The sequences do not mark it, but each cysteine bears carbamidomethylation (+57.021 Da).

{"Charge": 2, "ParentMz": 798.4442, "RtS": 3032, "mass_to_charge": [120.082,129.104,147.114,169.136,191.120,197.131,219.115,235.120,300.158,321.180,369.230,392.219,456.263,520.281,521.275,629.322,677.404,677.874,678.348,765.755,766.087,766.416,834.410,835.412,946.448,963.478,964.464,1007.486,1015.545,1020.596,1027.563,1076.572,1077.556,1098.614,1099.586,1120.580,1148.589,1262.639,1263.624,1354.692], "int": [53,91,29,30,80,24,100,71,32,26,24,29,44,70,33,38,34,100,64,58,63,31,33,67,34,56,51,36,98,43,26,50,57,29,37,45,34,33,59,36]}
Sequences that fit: {"IKPHIDSVWPFEK": "99%"}
Precursor error: +14.5 ppm
Explained intensity: 20%
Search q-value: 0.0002
Protein: Synaptic vesicle membrane protein VAT-1 homolog (VAT1, Q99536)
Termini: one end was not made by the enzyme
Fragment annotation: y1 (147.11), y4 (520.28), y8 (1007.49), y9 (1120.58), y10++ (629.32), y11 (1354.69), y1-H2O (129.10), Imm-F (120.08)

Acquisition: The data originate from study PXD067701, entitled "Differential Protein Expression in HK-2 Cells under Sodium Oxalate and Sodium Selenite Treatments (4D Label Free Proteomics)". The sample was prepared from Homo sapiens. Sample conditions: strain: HK-2; material: cells. Cleaved with trypsin. Instrument used: Q Exactive. Fragmentation used: HCD.